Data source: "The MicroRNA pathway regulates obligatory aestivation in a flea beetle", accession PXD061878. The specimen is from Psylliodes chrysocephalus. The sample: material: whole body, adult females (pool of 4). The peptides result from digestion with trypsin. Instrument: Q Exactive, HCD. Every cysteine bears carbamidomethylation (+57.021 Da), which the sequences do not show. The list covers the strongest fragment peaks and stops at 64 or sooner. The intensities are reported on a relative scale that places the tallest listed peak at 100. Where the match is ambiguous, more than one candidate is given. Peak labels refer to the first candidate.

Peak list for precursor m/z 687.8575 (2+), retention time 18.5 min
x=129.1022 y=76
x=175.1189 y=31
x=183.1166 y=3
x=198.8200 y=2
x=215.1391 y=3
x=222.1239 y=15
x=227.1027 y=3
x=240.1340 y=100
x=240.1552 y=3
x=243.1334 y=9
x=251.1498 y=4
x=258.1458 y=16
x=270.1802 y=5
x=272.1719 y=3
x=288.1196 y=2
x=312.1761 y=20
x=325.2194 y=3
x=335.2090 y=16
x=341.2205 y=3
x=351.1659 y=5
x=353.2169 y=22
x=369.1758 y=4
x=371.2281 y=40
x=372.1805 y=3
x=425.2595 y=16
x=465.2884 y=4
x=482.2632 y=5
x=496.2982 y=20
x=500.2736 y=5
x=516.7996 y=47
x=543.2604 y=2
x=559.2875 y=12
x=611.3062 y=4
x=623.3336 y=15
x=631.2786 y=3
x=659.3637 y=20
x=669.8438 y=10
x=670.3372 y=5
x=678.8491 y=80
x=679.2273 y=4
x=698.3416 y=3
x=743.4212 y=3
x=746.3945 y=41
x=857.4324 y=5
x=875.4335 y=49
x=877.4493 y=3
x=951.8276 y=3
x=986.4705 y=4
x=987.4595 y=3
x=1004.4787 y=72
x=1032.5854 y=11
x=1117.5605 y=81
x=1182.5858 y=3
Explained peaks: 175.1189 y1 +R, 312.1761 y2 +H, 425.2595 y3 +L, 496.2982 y4 +A, 659.3637 y5 +Y, 746.3945 y6 +S, 875.4335 y7 +E, 1004.4787 y8 +E, 1117.5605 y9 +L, 559.2875 y9++, 623.3336 y10++ +K, 258.1458 b2 +EK, 371.2281 b3 +L, 500.2736 b4 +E, 857.4324 y7-H2O, 986.4705 y8-H2O, 987.4595 y8-NH3, 240.1340 b2-H2O, 353.2169 b3-H2O, 482.2632 b4-H2O, 611.3062 b5-H2O, 698.3416 b6-H2O, 1182.5858 b10-H2O, 678.8491 prec-H2O++, 215.1391 internal LE-CO, 243.1334 internal LE, 251.1498 internal LH
Sequence: EKLEESYALHR
ID confidence: almost certain, 99%
Mods: none
Error: +4.7 ppm
Intensity explained: 74%
Bonds covered: 10 of 10
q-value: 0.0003
Organism: Psylliodes chrysocephalus
Stretches of unproven order: none